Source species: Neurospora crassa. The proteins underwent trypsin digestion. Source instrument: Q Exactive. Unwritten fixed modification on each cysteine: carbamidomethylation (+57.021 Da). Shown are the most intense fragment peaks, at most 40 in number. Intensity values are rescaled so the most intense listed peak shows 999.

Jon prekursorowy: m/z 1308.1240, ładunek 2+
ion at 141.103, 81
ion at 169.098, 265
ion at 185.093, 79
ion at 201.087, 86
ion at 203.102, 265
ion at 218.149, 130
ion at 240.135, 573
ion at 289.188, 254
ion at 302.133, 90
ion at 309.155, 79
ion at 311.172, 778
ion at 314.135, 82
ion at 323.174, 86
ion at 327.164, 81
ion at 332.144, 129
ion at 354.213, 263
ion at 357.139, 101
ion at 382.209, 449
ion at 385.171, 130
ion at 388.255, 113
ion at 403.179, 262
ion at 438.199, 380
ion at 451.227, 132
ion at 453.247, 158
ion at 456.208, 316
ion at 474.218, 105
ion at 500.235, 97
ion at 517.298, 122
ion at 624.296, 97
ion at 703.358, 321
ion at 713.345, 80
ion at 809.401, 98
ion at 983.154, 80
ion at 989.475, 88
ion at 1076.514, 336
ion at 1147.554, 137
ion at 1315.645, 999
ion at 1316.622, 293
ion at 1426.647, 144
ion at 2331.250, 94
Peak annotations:
218.149  y2
289.188  y3
388.255  y4
517.298  y5
703.358  y7
989.475  y10
1076.514  y11
1147.554  y12
1315.645  y14
203.102  b2
332.144  b3
403.179  b4
474.218  b5
713.345  b8
185.093  b2-H2O
314.135  b3-H2O
385.171  b4-H2O
456.208  b5-H2O
624.296  b7-H2O
141.103  internal AP-CO
169.098  internal AP
201.087  internal EA
240.135  internal AAP
302.133  internal TEA
311.172  internal AAPA
327.164  internal PAAS
382.209  internal PAAAA
Assignment: TTEAAPAAAASTEQPAASSAQGEEVAAK
Match probability: 99%
Elemental formula: C107H175N31O45 | Matched intensity: 76% | Backbone bonds with an ion: 14 of 27 | Protein match: SAP domain-containing protein (NCU11259, A7UWA9) | Location: 111-138 | Neutral mass: 2614.233 Da | Order not fixed by the main ion series: P6-A8, A9-Q14, P15-A16, S19-Q21, G22-E23, A27-K28